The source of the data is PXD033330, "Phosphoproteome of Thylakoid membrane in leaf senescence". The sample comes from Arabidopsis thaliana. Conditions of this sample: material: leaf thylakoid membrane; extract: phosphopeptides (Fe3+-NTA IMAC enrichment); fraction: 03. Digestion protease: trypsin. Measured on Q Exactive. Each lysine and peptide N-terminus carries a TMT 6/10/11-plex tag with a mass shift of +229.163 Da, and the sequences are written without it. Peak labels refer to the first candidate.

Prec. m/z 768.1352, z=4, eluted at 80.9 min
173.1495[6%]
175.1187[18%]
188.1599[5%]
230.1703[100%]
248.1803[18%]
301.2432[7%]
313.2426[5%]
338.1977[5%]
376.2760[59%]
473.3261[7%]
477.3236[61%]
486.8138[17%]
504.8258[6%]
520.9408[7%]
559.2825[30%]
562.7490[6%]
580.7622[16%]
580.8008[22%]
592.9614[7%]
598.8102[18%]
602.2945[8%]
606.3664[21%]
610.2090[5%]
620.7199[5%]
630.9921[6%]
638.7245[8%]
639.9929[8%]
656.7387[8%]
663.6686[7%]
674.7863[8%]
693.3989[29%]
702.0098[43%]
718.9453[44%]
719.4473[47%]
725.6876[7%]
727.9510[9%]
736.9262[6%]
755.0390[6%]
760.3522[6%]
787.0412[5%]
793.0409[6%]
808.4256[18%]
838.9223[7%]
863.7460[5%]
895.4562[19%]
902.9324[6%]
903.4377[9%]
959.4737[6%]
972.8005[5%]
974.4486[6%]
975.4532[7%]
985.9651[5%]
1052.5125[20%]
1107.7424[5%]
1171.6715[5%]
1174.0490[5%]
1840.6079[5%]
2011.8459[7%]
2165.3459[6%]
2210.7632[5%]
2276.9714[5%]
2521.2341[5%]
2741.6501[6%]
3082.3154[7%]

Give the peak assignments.
376.2760	y1 +K
477.3236	y2 +T
606.3664	y3 +E
693.3989	y4 +S
808.4256	y5 +D
895.4562	y6 +S
520.9408	b10+++
559.2825	b11+++ +D
902.9324	b12++ +E
602.2945	b12+++
959.4737	b13++ +L
639.9929	b13+++
663.6686	b14+++ +A
1052.5125	b15++ +D
702.0098	b15+++
725.6876	b16+++ +A
793.0409	b18+++ +SD
338.1977	y4-H2O++
230.1703	intact tag
903.4377	b12++ isotope

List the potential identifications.
AEGKENSRDDDELADASDSETK
How sure: 99%

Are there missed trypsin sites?
The chain stayed uncut after K4 and R8, which makes 2.